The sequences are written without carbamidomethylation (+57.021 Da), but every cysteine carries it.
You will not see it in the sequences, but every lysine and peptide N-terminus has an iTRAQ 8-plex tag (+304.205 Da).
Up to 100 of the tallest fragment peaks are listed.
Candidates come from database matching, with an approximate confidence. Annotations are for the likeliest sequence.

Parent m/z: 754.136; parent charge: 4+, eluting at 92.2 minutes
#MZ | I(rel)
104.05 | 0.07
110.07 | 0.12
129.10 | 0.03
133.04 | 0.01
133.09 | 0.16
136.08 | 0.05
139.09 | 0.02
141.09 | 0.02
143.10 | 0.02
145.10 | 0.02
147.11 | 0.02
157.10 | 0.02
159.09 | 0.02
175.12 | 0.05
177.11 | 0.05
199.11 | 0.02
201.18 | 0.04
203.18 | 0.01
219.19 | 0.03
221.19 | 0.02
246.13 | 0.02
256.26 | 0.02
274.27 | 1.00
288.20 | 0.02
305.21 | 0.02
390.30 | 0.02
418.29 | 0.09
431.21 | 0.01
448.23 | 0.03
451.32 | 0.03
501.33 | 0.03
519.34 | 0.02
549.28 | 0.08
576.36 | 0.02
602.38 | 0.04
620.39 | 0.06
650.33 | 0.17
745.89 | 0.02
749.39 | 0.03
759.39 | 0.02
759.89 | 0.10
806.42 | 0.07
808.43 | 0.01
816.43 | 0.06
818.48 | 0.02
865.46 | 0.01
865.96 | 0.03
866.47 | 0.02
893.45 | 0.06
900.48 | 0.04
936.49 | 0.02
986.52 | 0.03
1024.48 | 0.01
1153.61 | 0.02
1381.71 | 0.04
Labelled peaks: y1 = 175.12, y2 = 288.20, y3 = 448.23, y4 = 549.28, y5 = 650.33, y6 = 749.39, y7 = 806.42, y8 = 893.45, y9 = 1024.48, b1 = 418.29, b2 = 519.34, b3 = 620.39, b5 = 818.48, b8 = 1153.61, b10 = 1381.71, b11++ = 759.89, b12++ = 816.43, b13++ = 865.96, y3-NH3 = 431.21, b2-H2O = 501.33, b3-H2O = 602.38, b14-H2O++ = 900.48, b15-NH3++ = 936.49, b16-H2O++ = 986.52, a1 = 390.30, int GV-CO = 129.10, int GV = 157.10, int TP = 199.11, immonium M = 104.05, immonium H = 110.07, immonium C(cam) = 133.04, immonium Y = 136.08
Candidates, best first: {"LTTPTYGDLN(deam)HLVSATMSGVTTCLR": 0.95}
Mods: deamidation on N10
Share of listed intensity explained: 47%
Cleavages seen: 18 of 24
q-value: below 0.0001
Measured neutral mass: 3012.515 Da
Residues the ladder does not order: P4-T5, Y6-D8, L9-N10, S14-T16

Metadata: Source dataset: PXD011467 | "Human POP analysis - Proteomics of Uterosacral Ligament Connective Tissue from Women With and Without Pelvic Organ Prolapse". Species of origin: Homo sapiens. Conditions of this sample: material: uterosacral ligament connective tissue. The protease used was trypsin. Run on Q Exactive.